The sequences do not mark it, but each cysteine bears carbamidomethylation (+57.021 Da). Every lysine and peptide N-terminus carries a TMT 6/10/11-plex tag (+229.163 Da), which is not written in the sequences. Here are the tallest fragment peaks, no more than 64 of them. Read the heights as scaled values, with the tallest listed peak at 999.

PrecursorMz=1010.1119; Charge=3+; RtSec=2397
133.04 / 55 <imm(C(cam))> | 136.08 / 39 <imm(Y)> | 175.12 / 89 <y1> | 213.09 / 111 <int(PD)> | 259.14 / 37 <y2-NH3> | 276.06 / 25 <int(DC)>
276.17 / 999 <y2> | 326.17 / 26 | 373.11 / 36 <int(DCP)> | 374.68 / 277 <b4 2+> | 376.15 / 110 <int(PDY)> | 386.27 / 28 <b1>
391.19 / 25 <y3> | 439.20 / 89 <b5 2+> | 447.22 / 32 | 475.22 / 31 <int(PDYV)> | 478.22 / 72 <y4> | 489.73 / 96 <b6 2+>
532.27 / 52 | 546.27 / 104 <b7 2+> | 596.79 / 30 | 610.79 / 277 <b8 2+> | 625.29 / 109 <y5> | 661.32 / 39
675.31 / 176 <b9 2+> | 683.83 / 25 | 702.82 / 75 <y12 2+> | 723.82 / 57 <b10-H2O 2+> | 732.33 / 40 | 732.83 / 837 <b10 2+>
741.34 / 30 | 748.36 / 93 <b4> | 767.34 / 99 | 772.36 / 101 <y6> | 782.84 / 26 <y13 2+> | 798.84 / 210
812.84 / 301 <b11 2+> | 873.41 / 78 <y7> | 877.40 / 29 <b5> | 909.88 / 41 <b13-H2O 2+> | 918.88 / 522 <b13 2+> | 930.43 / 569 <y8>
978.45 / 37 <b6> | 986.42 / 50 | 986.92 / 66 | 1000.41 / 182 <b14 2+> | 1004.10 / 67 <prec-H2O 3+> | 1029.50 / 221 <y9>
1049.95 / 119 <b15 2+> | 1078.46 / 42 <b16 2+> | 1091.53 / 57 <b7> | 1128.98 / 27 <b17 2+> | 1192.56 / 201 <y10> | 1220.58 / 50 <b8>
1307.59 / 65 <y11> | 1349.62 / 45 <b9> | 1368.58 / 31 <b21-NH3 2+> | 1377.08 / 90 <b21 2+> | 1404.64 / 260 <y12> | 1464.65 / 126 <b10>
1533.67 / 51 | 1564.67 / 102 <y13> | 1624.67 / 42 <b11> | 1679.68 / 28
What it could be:
#1 RCSDETIEEDCPDYVGTFFSDTR [near certain, 99%]
Mods: only the fixed ones | Molecular formula: C124[13C]4H191N32[15N]O48S2 | Monoisotopic mass: 3027.3065 Da | Precursor mass error: +2.4 ppm | Intensity explained: 90% | Backbone bonds with an ion: 20 of 22 | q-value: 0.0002 | Order not shown by the fragments: C2-D4

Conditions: Organism: Oceanidesulfovibrio marinus. Conditions of this sample: run type: fraction series; strain: CS1; material: cells. Digestion was done with trypsin. Note that the data were acquired on Q Exactive Plus with HCD fragmentation.